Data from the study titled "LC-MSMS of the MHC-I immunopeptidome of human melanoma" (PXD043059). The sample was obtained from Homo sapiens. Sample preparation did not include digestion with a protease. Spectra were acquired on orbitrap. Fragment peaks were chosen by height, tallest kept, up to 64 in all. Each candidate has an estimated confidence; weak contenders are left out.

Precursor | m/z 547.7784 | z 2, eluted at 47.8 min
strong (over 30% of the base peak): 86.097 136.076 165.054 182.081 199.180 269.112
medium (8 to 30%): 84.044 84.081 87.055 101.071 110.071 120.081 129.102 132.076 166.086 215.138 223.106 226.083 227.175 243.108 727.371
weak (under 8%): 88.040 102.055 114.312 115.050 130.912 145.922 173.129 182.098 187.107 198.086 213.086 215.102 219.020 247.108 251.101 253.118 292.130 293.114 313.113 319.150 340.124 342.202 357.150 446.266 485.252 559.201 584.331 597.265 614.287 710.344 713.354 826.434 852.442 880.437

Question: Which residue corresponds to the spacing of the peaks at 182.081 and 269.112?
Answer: The two peaks differ by 87.031; this matches serine (S), residue mass 87.032.

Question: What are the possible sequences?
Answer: NQNKELVSY
Confidence: firm, 99%

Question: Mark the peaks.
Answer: 86.097 = L/I immonium | 182.081 = y1 | 269.112 = y2 | 136.076 = Y immonium | 84.081 = K-NH3 immonium | 727.371 = b6 | 87.055 = a1 | 84.044 = E-H2O immonium | 101.071 = Q immonium | 243.108 = b2 | 226.083 = b2-NH3 | 614.287 = b5 | 852.442 = y7 | 357.150 = b3 | 710.344 = b6-NH3 | 826.434 = b7 | 340.124 = b3-NH3 | 342.202 = internal ELV | 597.265 = b5-NH3 | 251.101 = y2-H2O | 187.107 = internal VS | 102.055 = E immonium

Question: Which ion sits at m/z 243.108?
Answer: Peak at m/z 243.108, assigned b2: the first 2 residues (NQ), charge 1+.